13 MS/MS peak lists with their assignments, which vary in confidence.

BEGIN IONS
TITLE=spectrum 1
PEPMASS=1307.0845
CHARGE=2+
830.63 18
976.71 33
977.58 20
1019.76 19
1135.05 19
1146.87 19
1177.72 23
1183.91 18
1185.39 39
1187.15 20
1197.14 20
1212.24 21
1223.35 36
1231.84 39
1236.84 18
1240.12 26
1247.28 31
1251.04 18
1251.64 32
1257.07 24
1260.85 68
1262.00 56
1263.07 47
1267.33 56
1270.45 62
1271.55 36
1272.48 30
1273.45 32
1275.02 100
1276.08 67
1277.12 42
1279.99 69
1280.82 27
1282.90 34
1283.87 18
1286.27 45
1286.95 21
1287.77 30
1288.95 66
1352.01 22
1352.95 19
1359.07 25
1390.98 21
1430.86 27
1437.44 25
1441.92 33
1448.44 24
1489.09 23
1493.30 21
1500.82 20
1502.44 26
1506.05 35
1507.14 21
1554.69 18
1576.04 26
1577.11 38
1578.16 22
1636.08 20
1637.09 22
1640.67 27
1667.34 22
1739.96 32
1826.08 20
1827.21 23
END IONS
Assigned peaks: 976.71 is y8 | 1146.87 is y10 +GL | 1390.98 is y12 +EN[+0.9840] | 1506.05 is y13 +D | 1577.11 is y14 +A | 1739.96 is y15 +Y | 1352.01 is b12 | 1019.76 is b9-NH3 | 977.58 is y8 isotope | 1352.95 is b12 isotope | 1507.14 is y13 isotope | 1578.16 is y14 isotope
Rank 1: IETQEGQSYADEN[+0.9840]GLFFM[+15.9949]ETSAK at M+1
Probability: 0.25
Not ruled out: IETQEGQSYADENGLFFM[+15.9949]ETSAK at M+2 (0.15)

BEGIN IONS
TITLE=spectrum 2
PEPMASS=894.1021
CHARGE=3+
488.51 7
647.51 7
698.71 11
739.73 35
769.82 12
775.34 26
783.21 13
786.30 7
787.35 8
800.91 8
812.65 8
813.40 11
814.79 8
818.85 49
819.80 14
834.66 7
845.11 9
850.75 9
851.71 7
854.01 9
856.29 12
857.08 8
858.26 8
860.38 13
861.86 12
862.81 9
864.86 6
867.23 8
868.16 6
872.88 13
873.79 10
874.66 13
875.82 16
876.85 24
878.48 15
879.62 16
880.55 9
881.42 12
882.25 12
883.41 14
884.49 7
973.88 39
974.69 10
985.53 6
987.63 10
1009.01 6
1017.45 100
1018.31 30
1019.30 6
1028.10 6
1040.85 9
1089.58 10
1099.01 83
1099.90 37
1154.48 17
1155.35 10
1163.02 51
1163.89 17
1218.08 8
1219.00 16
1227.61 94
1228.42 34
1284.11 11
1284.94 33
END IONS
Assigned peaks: 834.66 is y7 | 739.73 is y13²⁺ | 775.34 is y14²⁺ +A | 973.88 is y17²⁺ +YFS | 1017.45 is y18²⁺ +S | 1099.01 is y19²⁺ +Y | 1163.02 is y20²⁺ +Q | 1227.61 is y21²⁺ +E | 1284.11 is y22²⁺ +L | 647.51 is b5 | 818.85 is y15²⁺ or y21³⁺
Rank 1: ILEQYSYFSAPTM[+15.9949]LQ[+0.9840]GSEEDVKK
Probability: 0.75

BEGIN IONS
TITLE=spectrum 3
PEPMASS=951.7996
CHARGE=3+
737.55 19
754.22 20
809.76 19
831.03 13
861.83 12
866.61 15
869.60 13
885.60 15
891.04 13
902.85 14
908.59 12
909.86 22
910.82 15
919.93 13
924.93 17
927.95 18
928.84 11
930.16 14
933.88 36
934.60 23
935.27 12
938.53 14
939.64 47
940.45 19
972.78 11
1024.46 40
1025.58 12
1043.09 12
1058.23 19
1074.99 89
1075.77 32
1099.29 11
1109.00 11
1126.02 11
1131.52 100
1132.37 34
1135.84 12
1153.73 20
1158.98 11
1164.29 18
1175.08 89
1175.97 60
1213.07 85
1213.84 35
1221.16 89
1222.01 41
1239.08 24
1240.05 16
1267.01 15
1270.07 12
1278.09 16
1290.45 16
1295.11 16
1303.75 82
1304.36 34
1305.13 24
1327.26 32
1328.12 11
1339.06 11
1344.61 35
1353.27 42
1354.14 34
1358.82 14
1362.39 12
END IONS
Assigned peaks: 938.53 is y17²⁺ | 1024.46 is y19²⁺ +DG | 1074.99 is y20²⁺ +T | 1131.52 is y21²⁺ +L | 1213.07 is y22²⁺ +Y | 1327.26 is y24²⁺ +DL | 902.85 is b17²⁺ or y16²⁺
Rank 1: AEDLYLTDGASVAVHMMMQ[+0.9840]LLISSEK
Probability: 0.65

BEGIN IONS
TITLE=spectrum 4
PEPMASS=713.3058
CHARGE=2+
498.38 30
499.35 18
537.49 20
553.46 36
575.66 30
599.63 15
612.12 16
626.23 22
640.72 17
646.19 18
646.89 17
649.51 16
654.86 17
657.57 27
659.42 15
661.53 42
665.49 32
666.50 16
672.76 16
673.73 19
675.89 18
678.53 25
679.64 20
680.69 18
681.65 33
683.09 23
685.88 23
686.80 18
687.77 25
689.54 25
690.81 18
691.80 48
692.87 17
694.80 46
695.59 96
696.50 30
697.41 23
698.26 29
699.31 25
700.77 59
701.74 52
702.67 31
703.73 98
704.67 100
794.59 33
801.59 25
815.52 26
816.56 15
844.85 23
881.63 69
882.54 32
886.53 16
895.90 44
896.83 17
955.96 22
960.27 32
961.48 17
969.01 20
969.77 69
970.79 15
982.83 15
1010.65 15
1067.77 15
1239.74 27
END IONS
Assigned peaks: 537.49 is y4 | 665.49 is y5 +Q | 794.59 is y6 +E | 881.63 is y7 +S | 1010.65 is y8 +E | 1067.77 is y9 +G | 1239.74 is y11 +N[+0.9840]G | 704.67 is prec-H2O²⁺ | 666.50 is y5 isotope | 882.54 is y7 isotope
Rank 1: WN[+0.9840]GGESEQNFTR
Probability: 0.98

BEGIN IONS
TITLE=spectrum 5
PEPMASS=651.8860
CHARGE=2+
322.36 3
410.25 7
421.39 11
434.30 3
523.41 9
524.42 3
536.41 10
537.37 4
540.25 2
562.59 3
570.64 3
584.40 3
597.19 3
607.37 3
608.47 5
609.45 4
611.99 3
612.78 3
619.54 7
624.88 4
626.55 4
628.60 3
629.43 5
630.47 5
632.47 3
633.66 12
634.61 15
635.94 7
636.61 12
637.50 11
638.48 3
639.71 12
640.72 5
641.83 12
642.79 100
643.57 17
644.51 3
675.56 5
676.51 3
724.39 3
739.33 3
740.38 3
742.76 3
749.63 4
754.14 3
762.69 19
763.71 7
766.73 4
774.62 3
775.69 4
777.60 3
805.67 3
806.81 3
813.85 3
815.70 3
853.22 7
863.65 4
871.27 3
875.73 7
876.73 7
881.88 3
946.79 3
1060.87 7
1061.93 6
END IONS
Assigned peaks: 322.36 is y2 +FR | 421.39 is y3 +V | 536.41 is y4 +D | 762.69 is y6 +LL | 875.73 is y7 +L | 946.79 is y8 +A | 1060.87 is y9 +N | 766.73 is b7 | 632.47 is y5-NH3 | 523.41 is b5-NH3 | 636.61 is b6-NH3 | 749.63 is b7-NH3 | 863.65 is b8-H2O | 642.79 is prec-H2O²⁺ | 524.42 is b5-NH3 isotope | 537.37 is y4 isotope | 763.71 is y6 isotope | 1061.93 is y9 isotope
Rank 1: QINALLLDVFR at M+1
Probability: 0.99

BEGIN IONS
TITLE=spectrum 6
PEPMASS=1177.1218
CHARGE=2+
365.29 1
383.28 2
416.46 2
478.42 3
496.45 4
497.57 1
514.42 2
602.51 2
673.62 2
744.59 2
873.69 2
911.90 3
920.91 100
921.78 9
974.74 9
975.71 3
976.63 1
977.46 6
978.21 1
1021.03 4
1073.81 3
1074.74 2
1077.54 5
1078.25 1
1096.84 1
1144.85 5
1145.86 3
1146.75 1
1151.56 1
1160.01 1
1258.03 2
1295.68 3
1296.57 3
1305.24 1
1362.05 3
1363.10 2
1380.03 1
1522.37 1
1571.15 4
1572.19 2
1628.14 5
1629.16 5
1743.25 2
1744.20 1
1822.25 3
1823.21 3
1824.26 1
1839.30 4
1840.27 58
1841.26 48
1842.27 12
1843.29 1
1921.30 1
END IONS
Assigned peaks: 416.46 is y4 | 602.51 is y5 +W | 673.62 is y6 +A | 744.59 is y7 +A | 873.69 is y8 +E | 974.74 is y9 +T | 1073.81 is y10 +V | 1144.85 is y11 +A | 1258.03 is y12 +L | 1571.15 is y15 +PSE | 1628.14 is y16 +G | 1743.25 is y17 +N[+0.9840] | 1840.27 is y18 +P | 920.91 is y18²⁺ | 977.46 is y19²⁺ +I | 1077.54 is y21²⁺ +IS | 1096.84 is b11 | 1380.03 is b14 +LAV | 1822.25 is y18-H2O | 1823.21 is y18-NH3 | 911.90 is y18-H2O²⁺ | 496.45 is b5-H2O | 1362.05 is b14-H2O | 497.57 is b5-H2O isotope | 975.71 is y9 isotope | 1074.74 is y10 isotope | 1145.86 is y11 isotope | 1363.10 is b14-H2O isotope | 1572.19 is y15 isotope | 1629.16 is y16 isotope | 1744.20 is y17 isotope | 1824.26 is y18-NH3 isotope | 1841.26 is y18 isotope
Rank 1: TVISIPN[+0.9840]GPSELAVTEAAWGLAR
Probability: 0.95

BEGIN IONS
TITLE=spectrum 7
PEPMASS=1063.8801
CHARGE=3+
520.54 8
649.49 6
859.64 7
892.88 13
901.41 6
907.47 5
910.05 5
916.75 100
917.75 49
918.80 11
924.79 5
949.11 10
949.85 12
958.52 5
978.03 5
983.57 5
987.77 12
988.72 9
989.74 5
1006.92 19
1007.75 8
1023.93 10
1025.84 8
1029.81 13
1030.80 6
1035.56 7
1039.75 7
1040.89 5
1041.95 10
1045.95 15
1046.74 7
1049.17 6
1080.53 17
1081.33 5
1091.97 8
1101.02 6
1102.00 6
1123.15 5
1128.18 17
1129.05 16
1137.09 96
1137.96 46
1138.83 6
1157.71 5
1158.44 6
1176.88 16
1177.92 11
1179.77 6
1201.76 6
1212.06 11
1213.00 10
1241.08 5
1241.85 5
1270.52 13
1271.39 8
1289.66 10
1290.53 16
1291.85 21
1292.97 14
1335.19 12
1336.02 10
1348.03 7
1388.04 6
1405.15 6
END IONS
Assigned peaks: 520.54 is y4 | 649.49 is y5 +E | 916.75 is y8 +PGL | 1029.81 is y9 +I | 1176.88 is y10 +F | 1291.85 is y11 +D | 901.41 is y16²⁺ | 1080.53 is b21²⁺ | 1137.09 is b22²⁺ +I | 1335.19 is b26²⁺ | 1128.18 is b22-H2O²⁺ | 949.85 is b19²⁺ or y17-H2O²⁺ | 917.75 is y8 isotope | 1030.80 is y9 isotope | 1177.92 is y10 isotope | 1292.97 is y11 isotope
Rank 1: GFIPGHVPANADPN[+0.9840]PDALIDFIPGLEPFTR at M+1
Probability: 0.65
Not ruled out: GFIPGHVPAN[+0.9840]ADPNPDALIDFIPGLEPFTR at M+1 (0.20)

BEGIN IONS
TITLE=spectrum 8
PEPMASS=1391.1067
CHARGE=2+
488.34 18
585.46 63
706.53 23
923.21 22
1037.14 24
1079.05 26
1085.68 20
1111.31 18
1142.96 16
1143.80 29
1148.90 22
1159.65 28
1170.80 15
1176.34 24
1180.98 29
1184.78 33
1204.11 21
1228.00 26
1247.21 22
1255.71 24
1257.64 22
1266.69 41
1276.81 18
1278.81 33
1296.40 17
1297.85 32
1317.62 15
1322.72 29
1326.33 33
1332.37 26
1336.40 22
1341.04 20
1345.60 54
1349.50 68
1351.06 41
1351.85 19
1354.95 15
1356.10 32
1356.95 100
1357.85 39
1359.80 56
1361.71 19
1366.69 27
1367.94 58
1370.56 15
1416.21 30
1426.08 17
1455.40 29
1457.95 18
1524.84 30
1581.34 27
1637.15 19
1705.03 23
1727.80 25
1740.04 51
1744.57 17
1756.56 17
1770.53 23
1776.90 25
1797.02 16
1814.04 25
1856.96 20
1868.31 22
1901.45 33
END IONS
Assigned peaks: 488.34 is y5 | 585.46 is y6 +P | 1297.85 is y14 | 1354.95 is y15 +G | 1170.80 is b13 | 1356.95 is b15 +GE | 1740.04 is b20 | 1797.02 is b21 +G | 1085.68 is a12 | 1357.85 is b15 isotope
Rank 1: EAAPEDPASTSGGGEAGPSAGAAEEPPAEAT
Probability: 0.35

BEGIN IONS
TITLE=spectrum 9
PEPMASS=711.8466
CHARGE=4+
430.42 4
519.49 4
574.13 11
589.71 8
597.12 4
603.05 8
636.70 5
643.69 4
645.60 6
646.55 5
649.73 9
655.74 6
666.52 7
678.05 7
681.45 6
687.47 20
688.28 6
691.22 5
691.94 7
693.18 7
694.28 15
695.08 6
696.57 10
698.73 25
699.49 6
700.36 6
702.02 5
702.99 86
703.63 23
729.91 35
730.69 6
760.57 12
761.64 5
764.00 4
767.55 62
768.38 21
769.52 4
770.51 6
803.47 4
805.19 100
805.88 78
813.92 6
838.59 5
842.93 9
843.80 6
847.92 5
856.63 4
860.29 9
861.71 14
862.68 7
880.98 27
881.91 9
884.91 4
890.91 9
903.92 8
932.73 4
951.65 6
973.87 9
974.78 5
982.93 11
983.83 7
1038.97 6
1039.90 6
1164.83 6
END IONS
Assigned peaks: 767.55 is y6 | 803.47 is b14²⁺ | 860.29 is b15²⁺ +N | 574.13 is b15³⁺ | 903.92 is b16²⁺ +S | 982.93 is b18²⁺ +GT | 890.91 is b24³⁺ | 694.28 is b6-NH3 | 973.87 is b18-H2O²⁺ | 695.08 is b6-NH3 isotope | 768.38 is y6 isotope
Rank 1: MQKPILLIHGEDDN[+0.9840]NSGTLTM[+15.9949]QSER
Probability: 0.60
Not ruled out: MQKPILLIHGEDDNN[+0.9840]SGTLTM[+15.9949]QSER (0.20); MQKPILLIHGEDDNNSGTLTM[+15.9949]QSER at M+1 (0.05); MQ[+0.9840]KPILLIHGEDDNNSGTLTM[+15.9949]QSER (0.05)

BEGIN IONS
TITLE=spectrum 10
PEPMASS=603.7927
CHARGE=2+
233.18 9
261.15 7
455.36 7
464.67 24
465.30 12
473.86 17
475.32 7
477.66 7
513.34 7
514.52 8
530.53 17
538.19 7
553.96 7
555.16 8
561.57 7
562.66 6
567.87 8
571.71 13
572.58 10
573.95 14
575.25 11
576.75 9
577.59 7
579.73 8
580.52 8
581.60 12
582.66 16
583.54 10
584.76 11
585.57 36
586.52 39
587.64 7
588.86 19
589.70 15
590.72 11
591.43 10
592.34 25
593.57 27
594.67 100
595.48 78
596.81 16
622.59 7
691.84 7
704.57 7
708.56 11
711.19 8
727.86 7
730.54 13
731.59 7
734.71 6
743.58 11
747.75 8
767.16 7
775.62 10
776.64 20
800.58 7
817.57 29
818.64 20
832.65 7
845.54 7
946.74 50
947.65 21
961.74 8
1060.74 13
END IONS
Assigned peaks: 593.57 is y4 | 730.54 is y5 +H | 817.57 is y6 +S | 946.74 is y7 +E | 473.86 is y7²⁺ | 530.53 is y8²⁺ +L | 743.58 is b6 | 961.74 is b7 +W[+31.9898] | 1060.74 is b8 +V | 800.58 is y6-NH3 | 586.52 is a5 | 594.67 is prec-H2O²⁺ | 731.59 is y5 isotope | 818.64 is y6 isotope | 947.65 is y7 isotope
Rank 1: FLESHEW[+31.9898]VK
Probability: 0.85

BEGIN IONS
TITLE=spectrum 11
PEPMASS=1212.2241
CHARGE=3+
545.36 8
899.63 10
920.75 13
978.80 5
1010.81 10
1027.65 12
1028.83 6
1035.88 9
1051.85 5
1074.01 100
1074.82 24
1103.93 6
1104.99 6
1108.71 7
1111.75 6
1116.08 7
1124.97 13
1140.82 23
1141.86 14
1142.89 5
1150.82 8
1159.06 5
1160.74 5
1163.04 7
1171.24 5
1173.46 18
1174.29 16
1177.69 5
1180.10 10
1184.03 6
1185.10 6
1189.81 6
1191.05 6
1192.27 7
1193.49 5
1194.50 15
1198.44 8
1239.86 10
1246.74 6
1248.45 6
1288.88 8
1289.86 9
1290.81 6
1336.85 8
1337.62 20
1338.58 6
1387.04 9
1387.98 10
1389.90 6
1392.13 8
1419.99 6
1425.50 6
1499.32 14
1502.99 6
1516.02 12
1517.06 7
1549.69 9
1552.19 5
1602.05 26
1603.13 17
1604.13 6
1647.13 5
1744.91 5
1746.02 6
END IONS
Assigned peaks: 899.63 is y7 | 1027.65 is y8 +Q | 1140.82 is y9 +L | 1239.86 is y10 +V | 1387.04 is y11 +F | 1516.02 is y12 +E | 1108.71 is y20²⁺ | 1173.46 is y21²⁺ +E | 1419.99 is b13 | 1248.45 is b24²⁺ | 1499.32 is b28²⁺ | 1744.91 is b32²⁺ | 1189.81 is b23-H2O²⁺ | 1028.83 is y8 isotope | 1141.86 is y9 isotope | 1387.98 is y11 isotope | 1517.06 is y12 isotope
Rank 1: DKLPDVGSEYEGEGGSVN[+0.9840]DAVEFVLQNFTEM[+15.9949]NK
Probability: 0.75

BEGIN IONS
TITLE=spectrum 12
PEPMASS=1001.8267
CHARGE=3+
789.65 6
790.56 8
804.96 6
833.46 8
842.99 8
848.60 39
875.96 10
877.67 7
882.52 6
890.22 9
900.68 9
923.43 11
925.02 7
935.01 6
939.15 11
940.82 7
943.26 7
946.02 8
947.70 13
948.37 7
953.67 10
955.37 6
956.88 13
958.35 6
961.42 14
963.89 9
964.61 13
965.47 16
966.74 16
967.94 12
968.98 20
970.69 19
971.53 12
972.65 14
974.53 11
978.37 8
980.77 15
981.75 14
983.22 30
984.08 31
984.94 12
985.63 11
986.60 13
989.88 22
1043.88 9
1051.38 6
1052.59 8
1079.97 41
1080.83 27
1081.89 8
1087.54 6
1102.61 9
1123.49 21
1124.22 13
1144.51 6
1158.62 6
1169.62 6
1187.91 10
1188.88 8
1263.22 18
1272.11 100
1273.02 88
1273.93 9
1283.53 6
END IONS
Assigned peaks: 955.37 is y9 | 947.70 is y19²⁺ | 983.22 is y20²⁺ +A | 1079.97 is y22²⁺ +PP | 1123.49 is y23²⁺ +S | 1272.11 is y26²⁺ +PAE | 848.60 is y26³⁺ | 923.43 is b10-H2O
Rank 1: EAASTPAESPPASIGTVGGEHTATPEN[+0.9840]GIPR at M+1
Probability: 0.25
Not ruled out: LDLSSTSSTKSRPQLEDGDNGGNIGKGNR (0.10)

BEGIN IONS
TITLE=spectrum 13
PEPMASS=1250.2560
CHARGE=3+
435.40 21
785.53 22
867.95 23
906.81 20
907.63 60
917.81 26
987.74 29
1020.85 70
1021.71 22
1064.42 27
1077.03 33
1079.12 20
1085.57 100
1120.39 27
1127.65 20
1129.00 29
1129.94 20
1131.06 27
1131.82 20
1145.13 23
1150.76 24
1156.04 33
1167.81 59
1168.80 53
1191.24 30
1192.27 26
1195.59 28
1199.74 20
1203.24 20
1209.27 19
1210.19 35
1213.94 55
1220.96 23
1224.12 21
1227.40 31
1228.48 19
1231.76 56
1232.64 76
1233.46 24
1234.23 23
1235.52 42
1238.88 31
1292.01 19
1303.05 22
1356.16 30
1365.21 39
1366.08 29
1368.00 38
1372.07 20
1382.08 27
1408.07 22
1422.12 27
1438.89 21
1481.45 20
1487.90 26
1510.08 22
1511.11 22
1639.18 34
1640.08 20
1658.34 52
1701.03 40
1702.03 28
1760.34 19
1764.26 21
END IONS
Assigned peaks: 435.40 is y4 | 907.63 is y8 | 1020.85 is y9 +L | 1167.81 is y10 +F | 1238.88 is y11 +A | 1368.00 is y12 +E | 1438.89 is y13 +A | 1510.08 is y14 +A | 1639.18 is y15 +E | 1303.05 is y23²⁺ | 1382.08 is y25²⁺ +SA | 987.74 is b11 | 1487.90 is b16 | 1156.04 is b23²⁺ | 1292.01 is b26²⁺ +AEA | 1365.21 is b27²⁺ +F | 1422.12 is b28²⁺ +L | 1150.76 is y10-NH3 | 1021.71 is y9 isotope | 1168.80 is y10 isotope | 1511.11 is y14 isotope | 1640.08 is y15 isotope
Rank 1: VASVAASTDNASAQDVFQ[+0.9840]AYIEAAEAFLEEDVSSNK
Probability: 0.30
Not ruled out: VASVAASTDNASAQ[+0.9840]DVFQAYIEAAEAFLEEDVSSNK (0.25); VASVAASTDNASAQDVFQAYIEAAEAFLEEDVSSNK at M+1 (0.25)

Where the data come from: The origin of the sample is Selaginella moellendorffii. The peptides result from digestion with trypsin. The instrument was Orbitrap Fusion Lumos. Low-resolution MS/MS; allow 0.5 m/z on fragment masses.